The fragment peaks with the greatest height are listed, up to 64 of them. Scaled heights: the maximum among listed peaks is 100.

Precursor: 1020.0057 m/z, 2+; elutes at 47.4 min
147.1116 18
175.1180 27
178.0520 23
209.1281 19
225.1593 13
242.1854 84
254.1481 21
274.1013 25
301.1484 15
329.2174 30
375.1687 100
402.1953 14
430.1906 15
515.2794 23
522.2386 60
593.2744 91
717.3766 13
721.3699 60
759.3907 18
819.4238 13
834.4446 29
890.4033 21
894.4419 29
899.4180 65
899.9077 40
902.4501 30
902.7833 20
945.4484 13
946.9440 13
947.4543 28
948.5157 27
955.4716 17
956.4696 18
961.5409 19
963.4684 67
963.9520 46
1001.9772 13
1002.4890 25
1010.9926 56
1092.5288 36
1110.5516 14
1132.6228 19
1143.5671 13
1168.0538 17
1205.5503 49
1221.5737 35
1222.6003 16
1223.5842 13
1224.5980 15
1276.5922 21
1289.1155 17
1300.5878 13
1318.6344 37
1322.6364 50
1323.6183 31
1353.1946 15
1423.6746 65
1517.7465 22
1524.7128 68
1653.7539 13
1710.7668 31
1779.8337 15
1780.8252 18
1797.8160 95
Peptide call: LKSGETTTEEEIKAFC(nem)K
Reliability: secure
Alternatives: none close
Molecular formula: C88H143N21O32S
Monoisotopic mass: 2037.9929 Da
Mass error: +1.9 ppm
Share of listed intensity explained: 68%
Cleavages seen: 15 of 16
Precursor neutral mass: 2037.997 Da
Ions assigned: 375.1687 is y2, 1797.8160 is y15, 593.2744 is y4, 242.1854 is b2, 1524.7128 is y12, 963.4684 is y16++, 899.4180 is y15++, 1423.6746 is y11, 721.3699 is y5, 522.2386 is y3, 1010.9926 is precursor-H2O++, 1322.6364 is y10, 1205.5503 is b11, 1318.6344 is b12, 1092.5288 is y8, 1221.5737 is y9, 1710.7668 is y14, 329.2174 is b3, 834.4446 is y6, 947.4543 is b9, 274.1013 is int(SGE), 515.2794 is b5, 1517.7465 is b14, 890.4033 is y15-H2O++, 759.3907 is b14++, 147.1116 is y1, 1780.8252 is y15-NH3, 1779.8337 is y15-H2O, 402.1953 is int(KSGE), 1653.7539 is y13, 225.1593 is b2-NH3, 946.9440 is b16++, 717.3766 is b7

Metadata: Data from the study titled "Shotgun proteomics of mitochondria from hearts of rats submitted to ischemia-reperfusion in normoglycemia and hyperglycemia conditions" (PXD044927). Derived from Rattus norvegicus. Study of how hyperglycemia affects heart sensitivity to ischemia-reperfusion. Isolated rat hearts were perfused ex vivo with normoglycemic or hyperglycemic Krebs-Henseleit buffer and submitted to ischemia-reperfusion, and cardiac mitochondria were analysed by label-free shotgun proteomics. Recorded for this sample: material: cardiac mitochondria; treatment: ex vivo ischemia-reperfusion; medium: hyperglycemic Krebs-Henseleit buffer. The protease here was trypsin. Data acquired on Q Exactive HF.